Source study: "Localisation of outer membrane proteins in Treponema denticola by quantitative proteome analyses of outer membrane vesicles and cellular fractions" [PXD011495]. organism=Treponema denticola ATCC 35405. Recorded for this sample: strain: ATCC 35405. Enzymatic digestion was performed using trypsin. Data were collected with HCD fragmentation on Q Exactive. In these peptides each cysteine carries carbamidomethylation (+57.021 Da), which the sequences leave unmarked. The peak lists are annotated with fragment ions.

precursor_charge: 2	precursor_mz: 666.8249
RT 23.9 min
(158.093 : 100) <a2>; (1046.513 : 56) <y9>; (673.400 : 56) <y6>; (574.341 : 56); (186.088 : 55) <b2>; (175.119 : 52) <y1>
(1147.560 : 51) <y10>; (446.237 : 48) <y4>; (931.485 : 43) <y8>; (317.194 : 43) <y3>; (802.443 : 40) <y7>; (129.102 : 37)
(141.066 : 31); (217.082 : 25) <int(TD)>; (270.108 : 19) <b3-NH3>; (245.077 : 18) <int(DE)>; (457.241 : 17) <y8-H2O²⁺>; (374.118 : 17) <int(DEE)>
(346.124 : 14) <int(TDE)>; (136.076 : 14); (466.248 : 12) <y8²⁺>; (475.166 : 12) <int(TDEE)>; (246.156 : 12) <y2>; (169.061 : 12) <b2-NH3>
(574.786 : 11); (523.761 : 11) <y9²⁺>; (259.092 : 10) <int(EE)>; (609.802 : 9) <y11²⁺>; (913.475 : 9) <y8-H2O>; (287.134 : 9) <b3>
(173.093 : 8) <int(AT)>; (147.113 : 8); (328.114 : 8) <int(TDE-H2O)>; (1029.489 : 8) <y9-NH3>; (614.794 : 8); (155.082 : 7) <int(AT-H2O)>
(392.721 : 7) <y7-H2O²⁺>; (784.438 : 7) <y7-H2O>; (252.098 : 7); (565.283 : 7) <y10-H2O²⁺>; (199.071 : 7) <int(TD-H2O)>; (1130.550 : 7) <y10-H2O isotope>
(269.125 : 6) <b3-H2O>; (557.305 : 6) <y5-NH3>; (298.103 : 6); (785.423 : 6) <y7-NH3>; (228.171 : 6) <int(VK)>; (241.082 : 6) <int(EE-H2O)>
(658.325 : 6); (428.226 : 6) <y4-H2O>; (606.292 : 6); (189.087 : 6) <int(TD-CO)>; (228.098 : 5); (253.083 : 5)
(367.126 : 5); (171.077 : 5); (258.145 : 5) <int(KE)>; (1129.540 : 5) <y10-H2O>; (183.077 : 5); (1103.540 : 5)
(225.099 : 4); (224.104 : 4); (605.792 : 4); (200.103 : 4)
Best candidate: NATDEEVKEAAR, secure, 99%
Mods: none | Elemental formula: C53H89N17O23 | Theoretical neutral mass: 1331.6317 Da | Protein's organism: Treponema denticola